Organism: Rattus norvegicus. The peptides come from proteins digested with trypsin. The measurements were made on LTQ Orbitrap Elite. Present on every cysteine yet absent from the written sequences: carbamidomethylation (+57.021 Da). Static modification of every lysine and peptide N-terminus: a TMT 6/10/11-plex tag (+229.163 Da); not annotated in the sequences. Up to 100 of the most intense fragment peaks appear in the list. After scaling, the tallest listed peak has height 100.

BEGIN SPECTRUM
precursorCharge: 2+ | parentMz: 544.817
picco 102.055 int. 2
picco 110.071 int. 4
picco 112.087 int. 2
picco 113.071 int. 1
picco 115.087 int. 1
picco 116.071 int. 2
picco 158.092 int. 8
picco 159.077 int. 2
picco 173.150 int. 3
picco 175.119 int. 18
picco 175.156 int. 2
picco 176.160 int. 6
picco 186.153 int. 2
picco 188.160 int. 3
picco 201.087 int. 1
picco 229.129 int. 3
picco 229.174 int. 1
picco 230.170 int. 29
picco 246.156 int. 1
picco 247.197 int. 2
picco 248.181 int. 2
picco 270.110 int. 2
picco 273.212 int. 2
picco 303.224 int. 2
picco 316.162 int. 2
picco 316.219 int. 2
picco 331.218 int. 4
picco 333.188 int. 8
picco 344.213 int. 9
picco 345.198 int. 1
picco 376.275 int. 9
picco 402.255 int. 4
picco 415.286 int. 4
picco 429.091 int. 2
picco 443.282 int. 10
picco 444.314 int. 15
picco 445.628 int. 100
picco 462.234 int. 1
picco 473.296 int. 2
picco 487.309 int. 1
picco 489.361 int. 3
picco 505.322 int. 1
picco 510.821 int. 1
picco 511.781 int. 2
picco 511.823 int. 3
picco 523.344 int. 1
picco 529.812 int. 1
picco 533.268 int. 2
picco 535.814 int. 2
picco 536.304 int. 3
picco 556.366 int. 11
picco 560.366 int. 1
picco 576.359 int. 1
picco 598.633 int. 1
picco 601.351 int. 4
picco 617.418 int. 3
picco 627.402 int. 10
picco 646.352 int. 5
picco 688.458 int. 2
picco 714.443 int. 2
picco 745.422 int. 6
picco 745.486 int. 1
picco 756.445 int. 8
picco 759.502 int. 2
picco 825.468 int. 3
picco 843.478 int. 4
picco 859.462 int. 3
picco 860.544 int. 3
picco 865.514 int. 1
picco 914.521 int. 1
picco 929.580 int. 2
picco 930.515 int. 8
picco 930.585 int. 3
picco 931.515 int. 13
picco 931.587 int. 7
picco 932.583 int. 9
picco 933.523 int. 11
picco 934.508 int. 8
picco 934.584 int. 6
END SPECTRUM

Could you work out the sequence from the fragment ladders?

At charge 2+, a precursor m/z of 544.817 gives a neutral mass of 1087.619 Da.

y-ion ladder, read starting at the C-terminus, from H2O plus a proton (19.018):
y1 175.119: +156.101 = R
y2 246.156: +71.037 = A
y3 333.188: +87.032 = S
y4 462.234: +129.046 = E
y5 533.268: +71.034 = A
y6 646.352: +113.084 = L/I
y7 745.422: +99.070 = V
Subtracting the last y ion from MH+: 343.20 = N with the terminal +229.16

b series | from N-terminus | start H+ (1.007):
b1 344.213: +343.206 = N with the terminal +229.16
b2 443.282: +99.069 = V
b3 556.366: +113.084 = L/I
b4 627.402: +71.036 = A
b5 756.445: +129.043 = E
b6 843.478: +87.033 = S
b7 914.521: +71.043 = A
Difference between MH+ less water and the last b ion: 156.10 = R

The matching sequence is NVLAESAR, which has a calculated mass of 1087.619 Da. The ladders do not distinguish L from I.

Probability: 99%
Peak annotations: 102.055 -> imm. E | 112.087 -> imm. R-NH3 | 158.092 -> y1-NH3 | 175.119 -> y1 | 229.129 -> y2-NH3 | 230.170 -> cleaved tag | 246.156 -> y2 | 316.162 -> y3-NH3 | 316.219 -> a1 | 333.188 -> y3 | 344.213 -> b1 | 415.286 -> a2 | 443.282 -> b2 | 462.234 -> y4 | 533.268 -> y5 | 535.814 -> p-H2O++ | 536.304 -> p-NH3++ | 556.366 -> b3 | 627.402 -> b4 | 646.352 -> y6 | 745.422 -> y7 | 756.445 -> b5 | 825.468 -> b6-H2O | 843.478 -> b6 | 914.521 -> b7